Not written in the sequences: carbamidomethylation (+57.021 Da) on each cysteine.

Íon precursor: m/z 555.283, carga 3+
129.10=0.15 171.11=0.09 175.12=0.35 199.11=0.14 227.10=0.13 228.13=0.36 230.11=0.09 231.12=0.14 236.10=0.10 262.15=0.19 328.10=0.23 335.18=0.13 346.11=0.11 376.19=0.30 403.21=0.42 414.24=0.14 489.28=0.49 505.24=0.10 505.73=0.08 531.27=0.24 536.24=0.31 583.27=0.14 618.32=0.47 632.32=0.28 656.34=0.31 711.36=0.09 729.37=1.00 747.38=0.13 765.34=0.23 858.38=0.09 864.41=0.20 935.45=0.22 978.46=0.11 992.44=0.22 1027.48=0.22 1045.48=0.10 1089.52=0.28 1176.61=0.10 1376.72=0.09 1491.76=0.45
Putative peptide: SKHPAELGDPTQPMR
Confidence: 0.90
PTMs: none | Molecular formula: C70H114N22O23S | Calculated monoisotopic mass: 1662.8148 Da | Share of listed intensity explained: 33% | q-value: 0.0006 | Source protein: Ubiquitin carboxyl-terminal hydrolase (SMACR_09023, A0A8S8ZXH7) | Location: 424-438
Peak assignments: 175.12: y1; 199.11: b2-NH3; 335.18: b3-H2O; 403.21: y3; 531.27: y4; 583.27: internal-PAELGD; 632.32: y5; 711.36: y6-H2O; 729.37: y6; 935.45: b9

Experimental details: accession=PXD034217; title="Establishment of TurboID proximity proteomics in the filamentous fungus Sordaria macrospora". Species: Sordaria macrospora. Peptides were generated by digestion with trypsin. MS used: Q Exactive HF. Fragment m/z values are singly charged equivalents where a charge could be assigned, and as recorded otherwise.